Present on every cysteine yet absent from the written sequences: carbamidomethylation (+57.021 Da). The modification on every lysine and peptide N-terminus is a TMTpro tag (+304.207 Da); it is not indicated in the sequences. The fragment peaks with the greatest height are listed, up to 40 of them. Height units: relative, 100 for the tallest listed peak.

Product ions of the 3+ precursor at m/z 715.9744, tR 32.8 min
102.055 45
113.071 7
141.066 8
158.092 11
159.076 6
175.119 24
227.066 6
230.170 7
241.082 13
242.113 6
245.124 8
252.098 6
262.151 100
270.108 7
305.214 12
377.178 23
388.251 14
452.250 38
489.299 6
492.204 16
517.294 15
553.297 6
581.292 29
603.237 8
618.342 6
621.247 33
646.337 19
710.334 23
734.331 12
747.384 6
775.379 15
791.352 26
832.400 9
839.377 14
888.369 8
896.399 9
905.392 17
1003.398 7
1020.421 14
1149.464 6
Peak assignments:
175.119  y1+ +R
262.151  y2+ +S
377.178  y3+ +D
492.204  y4+ +D
621.247  y5+ +E
734.331  y6+ +L
791.352  y7+ +G
905.392  y8+ +N
1020.421  y9+ +D
1149.464  y10+ +E
452.250  b1+ +M(+15.99)
581.292  b2+ +E
710.334  b3+ +E
839.377  b4+ +E
896.399  b5+ +G
158.092  y1-NH3+
245.124  y2-NH3+
603.237  y5-H2O+
888.369  y8-NH3+
1003.398  y9-NH3+
517.294  b2-CH4SO+
646.337  b3-CH4SO+
775.379  b4-CH4SO+
832.400  b5-CH4SO+
553.297  a2+
141.066  GT-H2O internal
159.076  GT internal
102.055  E immonium
305.214  tag ion
Sequences that fit:
#1 M(+15.99)EEEGTEDNGLEDDSR [confident]
Modified residues: oxidation on M1
Formula: C77[13C]7H133N21[15N]2O40S
Precursor mass error: +1.7 ppm
Backbone bonds with an ion: 15 of 15
Measured neutral mass: 2144.901 Da
Order taken from the database: none

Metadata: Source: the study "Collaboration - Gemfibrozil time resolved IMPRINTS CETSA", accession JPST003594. The sample derives from Homo sapiens. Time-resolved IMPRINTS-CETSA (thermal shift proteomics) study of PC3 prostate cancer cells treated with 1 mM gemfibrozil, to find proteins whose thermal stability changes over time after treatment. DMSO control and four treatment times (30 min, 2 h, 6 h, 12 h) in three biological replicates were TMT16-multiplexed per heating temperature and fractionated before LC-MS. Recorded for this sample: strain: PC3; fraction: 7. Proteins were cut into peptides with trypsin. MS2 spectra: HCD, acquired on Q Exactive.